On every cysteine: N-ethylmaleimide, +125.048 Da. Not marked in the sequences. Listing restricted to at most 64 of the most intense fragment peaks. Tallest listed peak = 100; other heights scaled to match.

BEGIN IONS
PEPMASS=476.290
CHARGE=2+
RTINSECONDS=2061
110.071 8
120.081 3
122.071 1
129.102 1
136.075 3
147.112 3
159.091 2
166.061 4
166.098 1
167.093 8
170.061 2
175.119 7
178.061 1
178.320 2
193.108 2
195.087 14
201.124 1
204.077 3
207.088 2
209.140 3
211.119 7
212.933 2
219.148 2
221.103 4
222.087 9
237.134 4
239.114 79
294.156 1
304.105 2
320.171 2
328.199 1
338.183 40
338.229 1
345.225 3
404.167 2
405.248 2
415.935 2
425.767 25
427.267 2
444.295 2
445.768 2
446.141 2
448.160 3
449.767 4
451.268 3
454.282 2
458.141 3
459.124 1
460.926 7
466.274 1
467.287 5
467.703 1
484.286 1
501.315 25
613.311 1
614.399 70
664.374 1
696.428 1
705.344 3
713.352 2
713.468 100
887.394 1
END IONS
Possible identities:
1. THVIGVGIR	confident
Modifications: none | Elemental formula: C42H74N14O11 | Calculated monoisotopic mass: 950.5661 Da | Intensity explained: 78% | Bonds covered: 8 of 8 | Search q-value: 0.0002 | Cleavage: one end was not made by the enzyme | Stretches of unproven order: none
Matched peaks:
* 713.468 = y7
* 239.114 = b2
* 614.399 = y6
* 338.183 = b3
* 501.315 = y5
* 425.767 = y8^2
* 110.071 = imm H
* 175.119 = y1
* 211.119 = a2
* 467.287 = precursor-18^2
* 221.103 = b2-18
* 237.134 = HV internal
* 209.140 = HV-28 internal
* 451.268 = b4
* 345.225 = y3
* 444.295 = y4
* 320.171 = b3-18
* 427.267 = y4-17
* 484.286 = y5-17
* 664.374 = b7
* 328.199 = y3-17

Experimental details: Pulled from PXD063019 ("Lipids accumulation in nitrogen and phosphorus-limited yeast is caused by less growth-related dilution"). The study's record names Yarrowia lipolytica and Rhodotorula toruloides. Digestion was done with trypsin. The method of fragmentation was HCD.